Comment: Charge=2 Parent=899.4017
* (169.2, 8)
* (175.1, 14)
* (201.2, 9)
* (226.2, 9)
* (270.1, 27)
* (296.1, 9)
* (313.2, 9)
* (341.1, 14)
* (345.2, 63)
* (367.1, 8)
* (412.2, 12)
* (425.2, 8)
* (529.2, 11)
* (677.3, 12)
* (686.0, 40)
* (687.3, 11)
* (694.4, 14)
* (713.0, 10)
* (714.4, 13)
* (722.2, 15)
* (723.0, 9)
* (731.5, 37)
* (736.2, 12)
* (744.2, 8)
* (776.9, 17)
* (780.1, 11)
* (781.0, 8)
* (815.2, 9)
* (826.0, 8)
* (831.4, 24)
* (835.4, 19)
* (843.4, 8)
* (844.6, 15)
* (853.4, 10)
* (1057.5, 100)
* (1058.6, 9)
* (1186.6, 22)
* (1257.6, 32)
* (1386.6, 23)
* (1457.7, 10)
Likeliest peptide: DGPAAEAEPEHSFDGLR, very high
PTMs: none | Mass error: -4.3 ppm | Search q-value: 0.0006 | Organism: Homo sapiens | Stretches of unproven order: D1-P3, P9-E10, S12-D14, G15-L16
Explained peaks:
* (169.2, 8) (?)
* (175.1, 14) (y1)
* (201.2, 9) (?)
* (226.2, 9) (?)
* (270.1, 27) (b3)
* (296.1, 9) (?)
* (313.2, 9) (a4)
* (341.1, 14) (b4)
* (345.2, 63) (y3)
* (367.1, 8) (?)
* (412.2, 12) (b5)
* (425.2, 8) (?)
* (529.2, 11) (y9^2)
* (677.3, 12) (y6-17)
* (686.0, 40) (?)
* (687.3, 11) (?)
* (694.4, 14) (y6)
* (713.0, 10) (?)
* (714.4, 13) (?)
* (722.2, 15) (?)
* (723.0, 9) (?)
* (731.5, 37) (?)
* (736.2, 12) (?)
* (744.2, 8) (?)
* (776.9, 17) (?)
* (780.1, 11) (?)
* (781.0, 8) (?)
* (815.2, 9) (?)
* (826.0, 8) (?)
* (831.4, 24) (y7)
* (835.4, 19) (?)
* (843.4, 8) (?)
* (844.6, 15) (?)
* (853.4, 10) (?)
* (1057.5, 100) (y9)
* (1058.6, 9) (y9 iso1)
* (1186.6, 22) (y10)
* (1257.6, 32) (y11)
* (1386.6, 23) (y12)
* (1457.7, 10) (y13)

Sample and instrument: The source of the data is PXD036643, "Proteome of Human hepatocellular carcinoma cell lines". Organism of origin: Homo sapiens. Conditions of this sample: run type: fraction series; strain: HCCLM3; material: cultured cells; health: hepatocellular carcinoma; medium: DMEM with 10% fetal bovine serum; extract: whole-cell lysate tryptic peptides, high-pH reversed-phase fractionated; fraction: 1. The protease used was trypsin. How were the spectra acquired? On Q Exactive HF, using HCD. Fragment tolerance: 0.5 m/z.